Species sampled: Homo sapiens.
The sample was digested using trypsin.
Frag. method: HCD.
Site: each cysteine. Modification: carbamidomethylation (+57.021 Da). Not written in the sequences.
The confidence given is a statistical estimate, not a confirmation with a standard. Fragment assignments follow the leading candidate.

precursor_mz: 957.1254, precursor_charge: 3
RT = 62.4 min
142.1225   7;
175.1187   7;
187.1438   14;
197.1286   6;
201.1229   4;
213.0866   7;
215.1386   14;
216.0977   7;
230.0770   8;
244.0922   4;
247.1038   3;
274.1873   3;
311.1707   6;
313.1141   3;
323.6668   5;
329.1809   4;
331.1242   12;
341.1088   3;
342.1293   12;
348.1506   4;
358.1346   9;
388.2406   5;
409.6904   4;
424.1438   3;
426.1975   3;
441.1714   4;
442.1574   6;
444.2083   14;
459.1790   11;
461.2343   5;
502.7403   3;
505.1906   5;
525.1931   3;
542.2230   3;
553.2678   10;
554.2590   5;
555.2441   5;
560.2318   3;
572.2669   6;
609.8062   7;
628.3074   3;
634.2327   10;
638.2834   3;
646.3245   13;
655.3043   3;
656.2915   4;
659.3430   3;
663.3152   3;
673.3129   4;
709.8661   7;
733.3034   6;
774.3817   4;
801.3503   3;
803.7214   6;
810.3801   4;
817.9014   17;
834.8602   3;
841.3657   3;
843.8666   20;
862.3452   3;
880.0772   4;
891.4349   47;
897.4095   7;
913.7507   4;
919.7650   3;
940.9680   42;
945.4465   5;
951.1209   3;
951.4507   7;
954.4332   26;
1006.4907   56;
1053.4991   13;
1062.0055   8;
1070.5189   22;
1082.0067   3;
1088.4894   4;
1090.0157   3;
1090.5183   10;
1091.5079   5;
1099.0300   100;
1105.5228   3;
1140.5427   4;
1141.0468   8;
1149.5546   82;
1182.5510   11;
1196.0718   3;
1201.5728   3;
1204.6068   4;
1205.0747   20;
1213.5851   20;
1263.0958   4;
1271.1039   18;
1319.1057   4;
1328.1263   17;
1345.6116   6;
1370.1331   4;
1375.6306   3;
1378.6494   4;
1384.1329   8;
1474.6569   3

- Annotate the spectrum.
  1099.03	y20 2+
1149.55	y21 2+
1006.49	y18 2+
891.43	y16 2+
940.97	y17 2+
1070.52	y19 2+
1205.07	y22-NH3 2+
1213.59	y22 2+
1271.10	y23 2+
817.90	y15 2+
1328.13	y24 2+
444.21	b4
187.14	a2
215.14	b2
646.32	y5
331.12	int TNN[Deamidated]
459.18	int TNN[Deamidated]Q
553.27	y10 2+
1090.52	y20-NH3 2+
358.13	int NN[Deamidated]Q
1141.05	y21-NH3 2+
230.08	int NN[Deamidated]
1062.01	y19-NH3 2+
175.12	y1
609.81	y11 2+
709.87	y13 2+
216.10	int TN
951.45	prec-NH3 3+
572.27	b5
311.17	b3-H2O
197.13	b2-H2O
323.67	y5 2+
555.24	b5-NH3
388.24	y3
554.26	b5-H2O
673.31	b6
774.38	y14 2+
1378.65	y25 2+
1140.54	y21-H2O 2+
244.09	int N[Deamidated]Q
1370.13	y25-NH3 2+
656.29	b6-NH3
1319.11	y24-H2O 2+
201.12	int TV
329.18	b3
409.69	y7 2+
1105.52	y10
502.74	y9 2+
655.30	b6-H2O
951.12	prec-H2O 3+
659.34	y12 2+
426.20	b4-H2O
1090.02	y20-H2O 2+
841.37	b8-NH3
1201.57	y11-NH3
313.11	int TNN[Deamidated]-H2O
801.35	y7-NH3

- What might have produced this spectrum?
  ITNN[Deamidated]QTGQMVFSETVITSVGDEEGRR [firm, 99%]

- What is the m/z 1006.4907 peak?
  m/z 1006.4907, ion y18 2+, the last 18 residues (MVFSETVITSVGDEEGRR), charge 2+.

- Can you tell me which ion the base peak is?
  At m/z 1099.0300 the ion is y20 2+, which denotes the last 20 residues (GQMVFSETVITSVGDEEGRR), charge 2+.

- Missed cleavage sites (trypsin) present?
  1, after R25.

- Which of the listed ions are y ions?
  y1, y3, y5, y7, y9, y10, y11, y12, y13, y14, y15, y16, y17, y18, y19, y20, y21, y22, y23, y24 and y25.